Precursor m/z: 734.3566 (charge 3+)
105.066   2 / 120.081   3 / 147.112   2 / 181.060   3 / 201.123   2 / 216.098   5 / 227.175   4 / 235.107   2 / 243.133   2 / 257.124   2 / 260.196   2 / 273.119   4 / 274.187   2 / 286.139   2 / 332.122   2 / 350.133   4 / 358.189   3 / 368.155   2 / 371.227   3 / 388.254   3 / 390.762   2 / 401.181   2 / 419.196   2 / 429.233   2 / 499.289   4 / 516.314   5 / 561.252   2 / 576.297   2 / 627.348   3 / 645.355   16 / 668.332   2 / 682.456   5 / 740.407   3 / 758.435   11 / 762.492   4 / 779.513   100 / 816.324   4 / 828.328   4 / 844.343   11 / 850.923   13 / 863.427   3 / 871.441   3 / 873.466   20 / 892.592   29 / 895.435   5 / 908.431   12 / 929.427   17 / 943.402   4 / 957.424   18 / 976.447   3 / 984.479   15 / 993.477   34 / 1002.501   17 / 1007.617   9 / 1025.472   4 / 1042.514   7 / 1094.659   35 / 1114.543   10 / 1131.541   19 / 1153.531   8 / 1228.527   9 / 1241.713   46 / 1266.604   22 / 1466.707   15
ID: SQGLDFSSILEEDIEQQLK with a sodium ion in place of a proton (+21.982 Da); the site is not settled 0.90
From protein: Nop domain-containing protein (PPAR00522_LOCUS10683, A0A7S0YG14) | Residues: 214-232 | Measured neutral mass: 2200.048 Da
Fragment ions: y1 at 147.112 | y2 at 260.196 | y3 at 388.254 | y4 at 516.314 | y5 at 645.355 | y6 at 758.435 | y7 at 873.466 | y8 at 1002.501 | y9 at 1153.531 | y10 at 1266.604 | y14^2 at 850.923 | y15^2 at 908.431 | y17^2 at 993.477 | b2 at 216.098 | b3 at 273.119 | y3-NH3 at 371.227 | y4-NH3 at 499.289 | y5-H2O at 627.348 | y17-H2O^2 at 984.479 | int(GLD) at 286.139 | int(DFS-H2O) at 332.122 | int(DFS) at 350.133 | imm F at 120.081

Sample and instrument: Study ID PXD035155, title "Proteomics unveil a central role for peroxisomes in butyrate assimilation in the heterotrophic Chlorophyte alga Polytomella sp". The material is from Polytomella sp. SAG 198.80. Conditions of this sample: strain: SAG 198.80; material: cells; medium: HAP medium with acetate (1 gC/L); time: exponential growth phase. Protease for the digest: trypsin. Acquired on Q Exactive HF.